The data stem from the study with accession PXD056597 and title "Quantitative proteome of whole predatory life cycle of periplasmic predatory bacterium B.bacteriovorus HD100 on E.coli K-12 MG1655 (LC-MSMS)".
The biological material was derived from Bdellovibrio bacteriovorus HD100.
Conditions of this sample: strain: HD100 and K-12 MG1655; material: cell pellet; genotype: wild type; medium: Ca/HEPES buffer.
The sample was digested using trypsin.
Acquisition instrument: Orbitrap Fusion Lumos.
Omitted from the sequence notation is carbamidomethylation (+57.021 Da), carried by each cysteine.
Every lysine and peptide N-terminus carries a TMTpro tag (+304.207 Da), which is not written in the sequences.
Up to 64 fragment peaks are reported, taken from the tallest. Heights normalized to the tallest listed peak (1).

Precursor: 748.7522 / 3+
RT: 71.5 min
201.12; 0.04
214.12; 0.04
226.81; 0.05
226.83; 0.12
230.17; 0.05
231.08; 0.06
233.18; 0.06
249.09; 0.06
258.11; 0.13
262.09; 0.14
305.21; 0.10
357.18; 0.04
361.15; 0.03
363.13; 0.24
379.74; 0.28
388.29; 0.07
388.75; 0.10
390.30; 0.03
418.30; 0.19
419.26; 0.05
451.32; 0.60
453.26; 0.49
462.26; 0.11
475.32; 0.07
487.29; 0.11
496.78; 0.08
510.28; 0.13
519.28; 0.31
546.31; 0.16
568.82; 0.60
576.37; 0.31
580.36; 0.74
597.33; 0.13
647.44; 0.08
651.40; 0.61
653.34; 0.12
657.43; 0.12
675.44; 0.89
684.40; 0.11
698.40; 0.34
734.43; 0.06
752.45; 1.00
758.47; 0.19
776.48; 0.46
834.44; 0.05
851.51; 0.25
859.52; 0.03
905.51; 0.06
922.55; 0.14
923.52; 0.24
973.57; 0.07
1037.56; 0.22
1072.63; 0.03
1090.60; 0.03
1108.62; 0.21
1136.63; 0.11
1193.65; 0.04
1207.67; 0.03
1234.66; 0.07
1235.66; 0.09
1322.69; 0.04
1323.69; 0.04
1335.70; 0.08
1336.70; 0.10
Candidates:
- IGTVTM(ox)NVGEAVTAEK [0.99]
Mods: oxidation on M6; Theoretical neutral mass: 2243.2328 Da; Bonds covered: 15 of 15; Protein: Large ribosomal subunit protein uL1 (rplA, Q6MJ04); Position in protein: 140-155; Neutral mass: 2243.235 Da
Fragment matches:
| m/z | ion |
|---|---|
| 201.12 | int TV |
| 214.12 | int NV |
| 231.08 | int TM(ox)-H2O |
| 249.09 | int TM(ox) |
| 258.11 | int GEA |
| 262.09 | int M(ox)N |
| 305.21 | tag ion |
| 357.18 | int VGEA |
| 361.15 | int M(ox)NV |
| 363.13 | int TM(ox)N |
| 390.30 | a1 |
| 418.30 | b1 |
| 451.32 | y1 |
| 475.32 | b2 |
| 576.37 | b3 |
| 580.36 | y2 |
| 647.44 | a4 |
| 651.40 | y3 |
| 657.43 | b4-H2O |
| 675.44 | b4 |
| 734.43 | y4-H2O |
| 752.45 | y4 |
| 758.47 | b5-H2O |
| 776.48 | b5 |
| 851.51 | y5 |
| 859.52 | b6-CH4SO |
| 905.51 | b6-H2O |
| 922.55 | y6 |
| 923.52 | b6 |
| 973.57 | b7-CH4SO |
| 1037.56 | b7 |
| 1072.63 | b8-CH4SO |
| 1090.60 | y8-H2O |
| 1108.62 | y8 |
| 1136.63 | b8 |
| 1193.65 | b9 |
| 1322.69 | b10 |
| 1323.69 | b10 M+1 |